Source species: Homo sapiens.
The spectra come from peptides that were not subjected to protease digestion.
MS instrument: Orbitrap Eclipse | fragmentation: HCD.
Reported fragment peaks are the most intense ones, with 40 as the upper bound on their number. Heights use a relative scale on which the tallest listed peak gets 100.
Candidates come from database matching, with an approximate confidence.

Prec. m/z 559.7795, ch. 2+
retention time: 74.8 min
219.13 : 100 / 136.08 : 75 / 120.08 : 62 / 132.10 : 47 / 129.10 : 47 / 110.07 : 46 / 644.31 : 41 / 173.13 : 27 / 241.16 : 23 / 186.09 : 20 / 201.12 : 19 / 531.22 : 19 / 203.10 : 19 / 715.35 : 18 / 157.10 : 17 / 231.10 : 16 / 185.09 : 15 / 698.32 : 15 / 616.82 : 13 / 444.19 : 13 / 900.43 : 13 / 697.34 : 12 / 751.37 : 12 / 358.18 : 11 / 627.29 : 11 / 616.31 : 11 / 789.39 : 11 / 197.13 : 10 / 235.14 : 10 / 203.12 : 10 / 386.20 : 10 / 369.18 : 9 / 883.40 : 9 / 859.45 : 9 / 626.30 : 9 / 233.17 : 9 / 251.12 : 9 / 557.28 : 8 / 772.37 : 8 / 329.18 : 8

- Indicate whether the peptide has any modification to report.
  No, none to report.

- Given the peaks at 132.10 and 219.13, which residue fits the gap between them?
  The two peaks differ by 87.03; this matches serine (S), residue mass 87.03.

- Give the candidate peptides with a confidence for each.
  SPTMNLAGQSL (almost certain)

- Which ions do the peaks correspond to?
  {"y1": 132.10, "y2": 219.13, "b2": 185.09, "b5": 531.22, "b6": 644.31, "b7": 715.35, "b8": 772.37, "b9": 900.43, "y2-H2O": 201.12, "y3-H2O": 329.18, "y4-H2O": 386.20, "b6-H2O": 626.30, "b6-NH3": 627.29, "b7-H2O": 697.34, "b7-NH3": 698.32, "b9-NH3": 883.40, "a2": 157.10, "a6": 616.31, "internal GQ": 186.09, "internal PTMN": 444.19, "internal PTMNL": 557.28}